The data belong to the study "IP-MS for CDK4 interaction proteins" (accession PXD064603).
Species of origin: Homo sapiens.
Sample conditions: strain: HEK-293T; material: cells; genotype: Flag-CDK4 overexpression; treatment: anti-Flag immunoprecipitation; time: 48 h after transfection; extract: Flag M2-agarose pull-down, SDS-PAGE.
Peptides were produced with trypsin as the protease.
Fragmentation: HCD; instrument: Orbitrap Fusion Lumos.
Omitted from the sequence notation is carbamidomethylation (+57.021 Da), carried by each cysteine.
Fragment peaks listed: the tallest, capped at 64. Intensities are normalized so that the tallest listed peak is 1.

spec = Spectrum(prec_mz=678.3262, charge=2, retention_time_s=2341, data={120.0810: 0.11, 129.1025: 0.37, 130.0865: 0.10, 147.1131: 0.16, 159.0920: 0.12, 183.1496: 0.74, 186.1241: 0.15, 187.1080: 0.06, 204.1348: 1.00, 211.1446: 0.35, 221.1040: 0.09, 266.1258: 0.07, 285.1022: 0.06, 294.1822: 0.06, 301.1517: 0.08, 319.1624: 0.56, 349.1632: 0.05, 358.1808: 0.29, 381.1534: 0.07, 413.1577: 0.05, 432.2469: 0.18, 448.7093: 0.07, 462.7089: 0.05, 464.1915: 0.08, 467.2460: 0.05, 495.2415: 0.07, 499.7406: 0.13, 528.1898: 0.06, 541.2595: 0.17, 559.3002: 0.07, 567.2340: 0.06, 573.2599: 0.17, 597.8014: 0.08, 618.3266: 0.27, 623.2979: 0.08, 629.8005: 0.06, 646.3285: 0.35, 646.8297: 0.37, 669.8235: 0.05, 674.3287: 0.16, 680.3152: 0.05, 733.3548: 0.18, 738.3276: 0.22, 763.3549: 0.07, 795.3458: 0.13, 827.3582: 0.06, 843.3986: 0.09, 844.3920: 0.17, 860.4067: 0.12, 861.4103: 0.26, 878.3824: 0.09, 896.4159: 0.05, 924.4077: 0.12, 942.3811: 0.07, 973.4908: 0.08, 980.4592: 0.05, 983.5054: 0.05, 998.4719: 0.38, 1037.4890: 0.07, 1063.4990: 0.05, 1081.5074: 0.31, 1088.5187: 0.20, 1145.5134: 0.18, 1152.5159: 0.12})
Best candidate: HQSWWQALDGK [98%]
PTMs: none; Matched intensity: 32%; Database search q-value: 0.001; Protein match: Limbin (EVC2, Q86UK5); Observed mass: 1354.638 Da
Ions assigned: {"y2": 204.1348, "y3": 319.1624, "y1-H2O": 129.1025, "y4": 432.2469, "y1": 147.1131, "y2-H2O": 186.1241, "b7": 924.4077, "b9": 1152.5159, "Imm-W": 159.0920, "y1-NH3": 130.0865, "y3-H2O": 301.1517, "b8": 1037.4890, "b2": 266.1258, "y2-NH3": 187.1080, "b7++": 462.7089, "precursor-NH3++": 669.8235, "a7": 896.4159}